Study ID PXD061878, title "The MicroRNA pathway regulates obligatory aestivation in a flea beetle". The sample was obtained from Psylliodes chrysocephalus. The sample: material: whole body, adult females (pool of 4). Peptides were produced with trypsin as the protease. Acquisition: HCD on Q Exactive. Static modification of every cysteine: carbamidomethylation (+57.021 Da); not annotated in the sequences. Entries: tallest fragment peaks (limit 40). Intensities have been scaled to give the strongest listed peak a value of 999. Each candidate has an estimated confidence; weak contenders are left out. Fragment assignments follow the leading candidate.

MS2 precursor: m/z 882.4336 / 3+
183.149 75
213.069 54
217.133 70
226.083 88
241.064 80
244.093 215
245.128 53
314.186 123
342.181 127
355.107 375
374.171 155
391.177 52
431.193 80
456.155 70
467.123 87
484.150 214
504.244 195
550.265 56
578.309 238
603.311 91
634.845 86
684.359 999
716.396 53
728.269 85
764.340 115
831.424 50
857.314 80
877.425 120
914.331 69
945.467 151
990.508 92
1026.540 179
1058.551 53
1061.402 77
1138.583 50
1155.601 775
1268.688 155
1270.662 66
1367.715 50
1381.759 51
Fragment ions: {"y5": 504.24, "y6 +V": 603.31, "y7 +L": 716.40, "y8 +D": 831.42, "y9 +N": 945.47, "y10 +I": 1058.55, "y11 +P": 1155.60, "y11(2+)": 578.31, "y12 +L": 1268.69, "y12(2+)": 634.85, "y11-NH3": 1138.58, "b3-NH3": 355.11, "b4-NH3": 484.15, "b6-NH3": 728.27, "b7-NH3": 857.31, "b8-NH3": 914.33, "b9-NH3": 1061.40, "internal PF-CO": 217.13, "internal NE-H2O": 226.08, "internal NE": 244.09, "internal PF": 245.13, "internal EPF": 374.17, "internal GFW": 391.18, "internal PFEG": 431.19, "internal PFEGFW": 764.34}
Best candidate: CPNEPFEGFWILPINDLVGNEGK (prob. 90%)
PTMs: only the fixed ones; Chemical formula: C121H177N29O36S; Matched intensity: 62%; Cleavages seen: 8 of 22; Source protein: NodB homology domain-containing protein (PSYICH_LOCUS761, A0A9P0G6C4); Location: 213-235; Taxon: Psylliodes chrysocephalus; Precursor neutral mass: 2644.279 Da; Residues the ladder does not order: C1-I11, G19-K23